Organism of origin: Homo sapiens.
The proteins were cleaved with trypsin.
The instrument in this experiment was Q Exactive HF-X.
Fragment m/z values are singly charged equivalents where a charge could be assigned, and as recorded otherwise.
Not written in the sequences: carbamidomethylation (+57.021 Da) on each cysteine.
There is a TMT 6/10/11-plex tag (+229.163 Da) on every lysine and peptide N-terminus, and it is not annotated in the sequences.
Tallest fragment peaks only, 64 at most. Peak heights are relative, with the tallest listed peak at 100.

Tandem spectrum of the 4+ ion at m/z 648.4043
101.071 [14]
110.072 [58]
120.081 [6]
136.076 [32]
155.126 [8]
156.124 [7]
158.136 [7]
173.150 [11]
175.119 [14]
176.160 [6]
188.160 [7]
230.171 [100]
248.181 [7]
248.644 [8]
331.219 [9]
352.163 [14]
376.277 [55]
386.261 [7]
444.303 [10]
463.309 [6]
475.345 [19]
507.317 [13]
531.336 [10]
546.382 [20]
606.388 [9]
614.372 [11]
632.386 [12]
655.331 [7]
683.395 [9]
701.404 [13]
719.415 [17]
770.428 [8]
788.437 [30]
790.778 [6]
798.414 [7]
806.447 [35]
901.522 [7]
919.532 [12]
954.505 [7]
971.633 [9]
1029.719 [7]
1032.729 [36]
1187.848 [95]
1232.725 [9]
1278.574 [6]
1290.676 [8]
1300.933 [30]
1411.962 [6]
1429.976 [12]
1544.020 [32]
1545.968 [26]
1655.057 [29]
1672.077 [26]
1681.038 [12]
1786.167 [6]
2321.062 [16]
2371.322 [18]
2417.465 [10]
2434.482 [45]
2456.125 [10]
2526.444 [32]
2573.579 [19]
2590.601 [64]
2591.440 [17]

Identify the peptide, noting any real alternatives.
TLSTSSIQNEIPKKK
Match confidence: firm, 99%

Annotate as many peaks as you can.
- y1, 376.277
- y4, 1187.848
- y5, 1300.933
- y6, 1429.976
- y7, 1544.020
- y8, 1672.077
- b1, 331.219
- b2, 444.303
- b3, 531.336
- b4, 632.386
- b5, 719.415
- b6, 806.447
- b7, 919.532
- b10, 1290.676
- y6-H2O, 1411.962
- y8-NH3, 1655.057
- b4-H2O, 614.372
- b5-H2O, 701.404
- b6-H2O, 788.437
- b7-H2O, 901.522
- precursor, 2590.601
- Imm-Q, 101.071
- whole tag, 230.171

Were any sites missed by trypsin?
Yes, 2: after K13 and K14.